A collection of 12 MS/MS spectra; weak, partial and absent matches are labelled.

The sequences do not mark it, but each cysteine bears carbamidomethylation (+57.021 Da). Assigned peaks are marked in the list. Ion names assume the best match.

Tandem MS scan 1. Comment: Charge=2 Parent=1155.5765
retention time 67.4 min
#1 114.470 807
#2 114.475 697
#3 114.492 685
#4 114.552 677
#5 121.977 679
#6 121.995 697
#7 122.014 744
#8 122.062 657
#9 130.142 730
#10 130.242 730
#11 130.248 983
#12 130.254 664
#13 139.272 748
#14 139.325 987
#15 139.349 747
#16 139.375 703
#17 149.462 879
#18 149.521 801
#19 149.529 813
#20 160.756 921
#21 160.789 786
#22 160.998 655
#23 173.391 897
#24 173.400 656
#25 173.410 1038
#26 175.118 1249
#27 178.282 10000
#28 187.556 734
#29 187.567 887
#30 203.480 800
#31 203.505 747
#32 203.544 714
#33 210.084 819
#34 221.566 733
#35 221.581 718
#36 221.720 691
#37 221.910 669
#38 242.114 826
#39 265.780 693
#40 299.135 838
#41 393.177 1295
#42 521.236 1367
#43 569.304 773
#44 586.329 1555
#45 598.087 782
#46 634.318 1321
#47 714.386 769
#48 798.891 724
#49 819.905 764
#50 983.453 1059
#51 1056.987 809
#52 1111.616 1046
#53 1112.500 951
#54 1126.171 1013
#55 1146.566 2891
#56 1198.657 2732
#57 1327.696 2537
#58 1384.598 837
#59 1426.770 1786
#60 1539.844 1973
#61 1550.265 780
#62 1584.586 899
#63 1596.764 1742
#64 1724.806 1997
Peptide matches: unidentified

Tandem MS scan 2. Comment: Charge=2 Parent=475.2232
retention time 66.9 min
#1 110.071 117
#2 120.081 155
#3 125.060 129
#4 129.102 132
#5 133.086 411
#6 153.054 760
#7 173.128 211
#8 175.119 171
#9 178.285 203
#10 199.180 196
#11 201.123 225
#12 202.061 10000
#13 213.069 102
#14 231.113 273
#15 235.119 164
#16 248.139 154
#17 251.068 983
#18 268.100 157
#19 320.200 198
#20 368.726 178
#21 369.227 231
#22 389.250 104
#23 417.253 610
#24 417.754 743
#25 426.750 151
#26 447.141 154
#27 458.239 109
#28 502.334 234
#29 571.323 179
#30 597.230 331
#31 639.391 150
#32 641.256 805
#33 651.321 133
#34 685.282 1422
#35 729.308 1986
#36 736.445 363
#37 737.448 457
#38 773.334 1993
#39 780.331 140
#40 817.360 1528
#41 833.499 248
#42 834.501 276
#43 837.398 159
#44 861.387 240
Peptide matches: no reliable match

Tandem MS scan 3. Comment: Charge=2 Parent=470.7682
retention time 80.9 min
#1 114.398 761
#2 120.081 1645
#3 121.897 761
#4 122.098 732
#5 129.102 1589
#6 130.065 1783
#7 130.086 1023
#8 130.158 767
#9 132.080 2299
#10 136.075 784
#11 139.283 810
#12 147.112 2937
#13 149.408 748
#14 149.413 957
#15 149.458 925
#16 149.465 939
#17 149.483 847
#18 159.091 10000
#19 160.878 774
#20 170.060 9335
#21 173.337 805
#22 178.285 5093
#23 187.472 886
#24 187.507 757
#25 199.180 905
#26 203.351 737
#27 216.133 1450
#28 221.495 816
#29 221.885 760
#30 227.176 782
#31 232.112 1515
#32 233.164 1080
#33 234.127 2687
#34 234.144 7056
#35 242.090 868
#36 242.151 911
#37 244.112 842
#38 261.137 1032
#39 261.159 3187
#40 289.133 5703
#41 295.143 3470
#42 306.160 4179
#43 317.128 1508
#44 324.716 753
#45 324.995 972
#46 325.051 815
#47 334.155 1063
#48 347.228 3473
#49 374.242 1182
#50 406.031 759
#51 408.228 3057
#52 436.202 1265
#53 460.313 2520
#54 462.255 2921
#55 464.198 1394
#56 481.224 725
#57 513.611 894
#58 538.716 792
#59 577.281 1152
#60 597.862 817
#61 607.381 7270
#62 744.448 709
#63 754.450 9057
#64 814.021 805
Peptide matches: no confident match

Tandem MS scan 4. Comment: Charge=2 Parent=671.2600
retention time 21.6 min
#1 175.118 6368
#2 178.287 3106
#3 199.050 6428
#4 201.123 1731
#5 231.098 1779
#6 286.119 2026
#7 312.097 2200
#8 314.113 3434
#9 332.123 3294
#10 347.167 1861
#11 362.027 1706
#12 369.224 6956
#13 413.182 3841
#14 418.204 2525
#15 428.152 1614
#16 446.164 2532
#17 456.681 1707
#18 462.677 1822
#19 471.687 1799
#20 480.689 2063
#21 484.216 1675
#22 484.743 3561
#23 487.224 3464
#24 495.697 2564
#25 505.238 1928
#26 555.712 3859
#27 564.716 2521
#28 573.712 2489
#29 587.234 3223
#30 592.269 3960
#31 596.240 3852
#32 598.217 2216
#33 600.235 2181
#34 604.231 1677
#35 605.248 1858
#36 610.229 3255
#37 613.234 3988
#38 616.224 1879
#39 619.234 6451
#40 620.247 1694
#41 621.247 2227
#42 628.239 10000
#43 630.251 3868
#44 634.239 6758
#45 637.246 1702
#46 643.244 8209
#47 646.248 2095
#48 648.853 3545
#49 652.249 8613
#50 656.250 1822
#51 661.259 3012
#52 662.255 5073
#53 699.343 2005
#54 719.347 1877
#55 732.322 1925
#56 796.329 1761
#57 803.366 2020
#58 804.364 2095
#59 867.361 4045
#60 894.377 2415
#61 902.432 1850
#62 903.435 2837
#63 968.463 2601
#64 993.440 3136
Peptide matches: unknown

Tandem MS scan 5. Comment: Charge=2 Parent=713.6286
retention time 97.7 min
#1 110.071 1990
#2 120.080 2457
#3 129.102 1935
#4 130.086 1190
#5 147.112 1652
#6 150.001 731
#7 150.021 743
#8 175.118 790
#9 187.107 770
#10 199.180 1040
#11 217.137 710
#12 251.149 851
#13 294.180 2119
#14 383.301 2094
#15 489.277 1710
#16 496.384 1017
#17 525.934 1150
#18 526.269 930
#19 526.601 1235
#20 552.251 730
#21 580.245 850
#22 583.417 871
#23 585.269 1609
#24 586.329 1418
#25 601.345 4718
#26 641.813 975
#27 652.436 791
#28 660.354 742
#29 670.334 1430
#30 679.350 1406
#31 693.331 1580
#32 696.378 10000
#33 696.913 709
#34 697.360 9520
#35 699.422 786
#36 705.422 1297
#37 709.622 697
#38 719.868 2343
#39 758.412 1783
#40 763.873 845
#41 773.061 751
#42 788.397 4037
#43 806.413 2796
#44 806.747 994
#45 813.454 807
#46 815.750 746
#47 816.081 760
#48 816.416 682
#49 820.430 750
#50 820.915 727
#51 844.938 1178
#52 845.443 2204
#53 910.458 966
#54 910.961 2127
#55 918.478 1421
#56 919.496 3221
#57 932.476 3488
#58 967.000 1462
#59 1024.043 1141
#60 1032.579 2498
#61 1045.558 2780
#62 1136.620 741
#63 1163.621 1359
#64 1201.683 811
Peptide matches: unknown

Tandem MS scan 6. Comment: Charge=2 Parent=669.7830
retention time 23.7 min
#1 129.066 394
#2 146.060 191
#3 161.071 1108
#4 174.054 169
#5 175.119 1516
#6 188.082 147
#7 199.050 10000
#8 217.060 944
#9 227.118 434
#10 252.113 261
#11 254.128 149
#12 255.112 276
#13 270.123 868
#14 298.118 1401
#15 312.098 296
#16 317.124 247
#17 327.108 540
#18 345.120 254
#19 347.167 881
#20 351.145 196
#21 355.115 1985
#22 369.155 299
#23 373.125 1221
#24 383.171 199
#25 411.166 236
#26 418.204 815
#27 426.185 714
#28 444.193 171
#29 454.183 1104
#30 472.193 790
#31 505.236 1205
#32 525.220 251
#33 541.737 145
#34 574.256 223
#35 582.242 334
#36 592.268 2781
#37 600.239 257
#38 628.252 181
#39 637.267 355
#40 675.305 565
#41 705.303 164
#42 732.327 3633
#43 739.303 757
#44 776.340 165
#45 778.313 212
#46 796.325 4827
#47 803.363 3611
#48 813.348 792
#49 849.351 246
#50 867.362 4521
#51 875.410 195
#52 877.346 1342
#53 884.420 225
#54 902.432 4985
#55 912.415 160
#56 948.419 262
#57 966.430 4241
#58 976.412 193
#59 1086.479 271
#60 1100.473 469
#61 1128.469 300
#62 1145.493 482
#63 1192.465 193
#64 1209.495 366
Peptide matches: no peptide assigned

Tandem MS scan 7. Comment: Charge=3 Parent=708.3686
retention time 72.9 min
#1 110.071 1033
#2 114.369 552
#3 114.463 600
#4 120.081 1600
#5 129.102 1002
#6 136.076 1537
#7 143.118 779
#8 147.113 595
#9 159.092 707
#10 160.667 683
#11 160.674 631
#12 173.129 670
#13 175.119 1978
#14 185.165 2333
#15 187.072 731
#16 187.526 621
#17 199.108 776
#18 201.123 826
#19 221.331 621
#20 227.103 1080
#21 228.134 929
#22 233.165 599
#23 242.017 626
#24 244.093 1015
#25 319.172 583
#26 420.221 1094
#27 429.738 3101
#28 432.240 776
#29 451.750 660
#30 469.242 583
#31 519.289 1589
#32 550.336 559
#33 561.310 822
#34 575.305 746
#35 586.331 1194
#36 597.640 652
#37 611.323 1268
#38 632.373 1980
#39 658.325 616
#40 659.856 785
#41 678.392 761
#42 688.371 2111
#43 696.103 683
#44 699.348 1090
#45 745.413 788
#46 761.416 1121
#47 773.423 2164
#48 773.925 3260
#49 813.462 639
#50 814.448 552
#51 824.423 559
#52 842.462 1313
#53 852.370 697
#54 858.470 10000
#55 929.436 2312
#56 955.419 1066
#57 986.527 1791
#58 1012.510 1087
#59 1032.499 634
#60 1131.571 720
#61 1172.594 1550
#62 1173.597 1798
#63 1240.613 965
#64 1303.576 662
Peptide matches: unidentified

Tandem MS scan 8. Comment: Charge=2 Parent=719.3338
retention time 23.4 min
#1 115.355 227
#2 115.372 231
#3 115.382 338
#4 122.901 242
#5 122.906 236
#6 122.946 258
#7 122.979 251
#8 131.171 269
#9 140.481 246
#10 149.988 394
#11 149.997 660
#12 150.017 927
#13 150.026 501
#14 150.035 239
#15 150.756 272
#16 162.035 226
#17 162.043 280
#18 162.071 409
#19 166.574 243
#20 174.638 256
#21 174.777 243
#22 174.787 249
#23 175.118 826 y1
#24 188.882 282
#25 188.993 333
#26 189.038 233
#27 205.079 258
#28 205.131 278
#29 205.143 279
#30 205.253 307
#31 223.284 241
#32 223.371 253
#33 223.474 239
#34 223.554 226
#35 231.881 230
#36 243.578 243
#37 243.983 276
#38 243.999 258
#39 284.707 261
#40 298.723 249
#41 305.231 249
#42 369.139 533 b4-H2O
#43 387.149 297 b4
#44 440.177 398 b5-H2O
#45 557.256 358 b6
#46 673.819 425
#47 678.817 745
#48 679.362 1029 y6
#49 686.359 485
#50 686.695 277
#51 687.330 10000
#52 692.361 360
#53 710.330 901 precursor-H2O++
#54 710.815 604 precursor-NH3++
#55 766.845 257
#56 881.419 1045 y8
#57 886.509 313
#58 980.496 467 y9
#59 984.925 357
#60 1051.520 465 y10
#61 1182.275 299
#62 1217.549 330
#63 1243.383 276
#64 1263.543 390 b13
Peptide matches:
1. [+42.0106]-AEGSAVSDPQHAAR (long shot)

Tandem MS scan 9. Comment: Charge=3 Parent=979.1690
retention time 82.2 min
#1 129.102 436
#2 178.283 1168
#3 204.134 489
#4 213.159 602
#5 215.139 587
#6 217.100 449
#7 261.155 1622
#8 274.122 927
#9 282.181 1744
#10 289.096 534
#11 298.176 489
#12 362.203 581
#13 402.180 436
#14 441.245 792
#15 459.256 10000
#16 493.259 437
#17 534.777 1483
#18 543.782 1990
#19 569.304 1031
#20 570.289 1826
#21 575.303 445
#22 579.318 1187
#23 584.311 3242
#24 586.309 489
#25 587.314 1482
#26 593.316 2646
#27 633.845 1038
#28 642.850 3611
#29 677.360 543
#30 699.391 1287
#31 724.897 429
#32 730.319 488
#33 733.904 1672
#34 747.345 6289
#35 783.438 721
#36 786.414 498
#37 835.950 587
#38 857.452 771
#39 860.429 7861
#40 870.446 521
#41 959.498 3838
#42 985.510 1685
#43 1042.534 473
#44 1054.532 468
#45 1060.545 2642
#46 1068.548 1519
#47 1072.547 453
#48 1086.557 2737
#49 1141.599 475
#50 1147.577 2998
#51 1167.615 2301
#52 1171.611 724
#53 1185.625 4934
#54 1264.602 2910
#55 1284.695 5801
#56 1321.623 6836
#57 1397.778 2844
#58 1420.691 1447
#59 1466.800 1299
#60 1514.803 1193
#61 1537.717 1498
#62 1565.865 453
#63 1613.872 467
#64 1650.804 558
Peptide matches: unassigned

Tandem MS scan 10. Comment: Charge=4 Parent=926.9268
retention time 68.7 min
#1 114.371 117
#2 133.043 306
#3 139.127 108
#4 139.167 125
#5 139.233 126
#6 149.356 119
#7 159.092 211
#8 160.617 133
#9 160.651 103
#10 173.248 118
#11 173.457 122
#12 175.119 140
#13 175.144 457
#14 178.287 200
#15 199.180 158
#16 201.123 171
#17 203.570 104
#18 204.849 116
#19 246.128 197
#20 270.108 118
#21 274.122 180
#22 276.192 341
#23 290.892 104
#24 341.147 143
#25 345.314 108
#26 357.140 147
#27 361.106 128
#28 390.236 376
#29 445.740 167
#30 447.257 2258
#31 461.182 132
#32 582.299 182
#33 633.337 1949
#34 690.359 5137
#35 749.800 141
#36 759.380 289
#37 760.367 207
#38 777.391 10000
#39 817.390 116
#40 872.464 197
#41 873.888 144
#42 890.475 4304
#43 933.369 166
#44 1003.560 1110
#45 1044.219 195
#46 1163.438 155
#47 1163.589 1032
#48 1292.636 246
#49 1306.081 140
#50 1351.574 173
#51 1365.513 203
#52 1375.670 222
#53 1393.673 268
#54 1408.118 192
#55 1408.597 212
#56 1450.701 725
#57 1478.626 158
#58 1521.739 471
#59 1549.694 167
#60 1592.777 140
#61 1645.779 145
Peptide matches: no confident match

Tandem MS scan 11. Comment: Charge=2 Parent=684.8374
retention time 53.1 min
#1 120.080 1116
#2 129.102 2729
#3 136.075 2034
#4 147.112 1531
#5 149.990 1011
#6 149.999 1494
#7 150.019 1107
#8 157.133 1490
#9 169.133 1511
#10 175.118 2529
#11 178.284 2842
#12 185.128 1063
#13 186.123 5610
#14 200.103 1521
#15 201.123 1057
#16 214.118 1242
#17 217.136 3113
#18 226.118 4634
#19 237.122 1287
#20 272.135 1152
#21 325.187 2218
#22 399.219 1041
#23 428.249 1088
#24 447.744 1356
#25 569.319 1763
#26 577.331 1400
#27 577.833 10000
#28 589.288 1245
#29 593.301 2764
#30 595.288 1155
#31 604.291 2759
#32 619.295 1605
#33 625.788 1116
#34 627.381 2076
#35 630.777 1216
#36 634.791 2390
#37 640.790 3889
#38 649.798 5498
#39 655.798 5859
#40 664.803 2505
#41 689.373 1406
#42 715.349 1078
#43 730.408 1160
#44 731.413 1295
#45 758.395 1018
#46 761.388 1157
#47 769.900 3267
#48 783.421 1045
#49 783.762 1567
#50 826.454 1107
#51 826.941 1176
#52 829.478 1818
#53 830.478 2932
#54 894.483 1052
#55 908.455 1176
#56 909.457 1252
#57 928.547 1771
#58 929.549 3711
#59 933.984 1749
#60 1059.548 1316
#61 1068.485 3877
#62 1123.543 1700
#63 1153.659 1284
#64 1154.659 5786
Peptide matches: unidentified

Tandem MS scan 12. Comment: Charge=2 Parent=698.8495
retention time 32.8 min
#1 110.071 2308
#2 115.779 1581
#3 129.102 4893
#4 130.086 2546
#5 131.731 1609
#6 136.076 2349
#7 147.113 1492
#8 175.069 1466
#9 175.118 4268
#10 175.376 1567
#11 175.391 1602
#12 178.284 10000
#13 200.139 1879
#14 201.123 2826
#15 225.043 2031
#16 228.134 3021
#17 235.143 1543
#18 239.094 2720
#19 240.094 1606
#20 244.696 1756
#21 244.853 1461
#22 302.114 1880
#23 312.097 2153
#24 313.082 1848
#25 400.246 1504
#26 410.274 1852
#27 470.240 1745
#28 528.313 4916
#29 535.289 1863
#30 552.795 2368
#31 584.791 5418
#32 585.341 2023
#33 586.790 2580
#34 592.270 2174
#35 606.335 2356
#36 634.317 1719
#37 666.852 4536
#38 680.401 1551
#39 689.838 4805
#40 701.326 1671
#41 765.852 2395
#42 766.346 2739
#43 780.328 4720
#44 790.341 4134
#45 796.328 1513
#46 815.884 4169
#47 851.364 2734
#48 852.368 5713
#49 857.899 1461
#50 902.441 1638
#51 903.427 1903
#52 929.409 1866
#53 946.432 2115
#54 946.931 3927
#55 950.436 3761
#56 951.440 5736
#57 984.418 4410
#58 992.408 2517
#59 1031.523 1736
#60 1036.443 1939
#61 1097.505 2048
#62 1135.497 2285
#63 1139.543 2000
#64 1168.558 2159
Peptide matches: unidentified

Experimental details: Material from Homo sapiens was analysed. Adenovirus-expressed TMEM55B-WT-GFP or P66A-GFP in U2OS cells, ±300 µM NaAsO2 for 2 h; GFP-Trap immunoprecipitation, SDS-PAGE gel bands, TCEP/chloroacetamide, chymotrypsin digestion; nanoLC (Ultimate 3000) on Orbitrap Fusion Lumos; Mascot/Proteome Discoverer label-free AUC. Sample details: strain: U2OS; material: cells; genotype: overexpression of TMEM55B-GFP; extract: GFP immunoprecipitation, gel bands. Data were collected with HCD fragmentation on Orbitrap Fusion Lumos.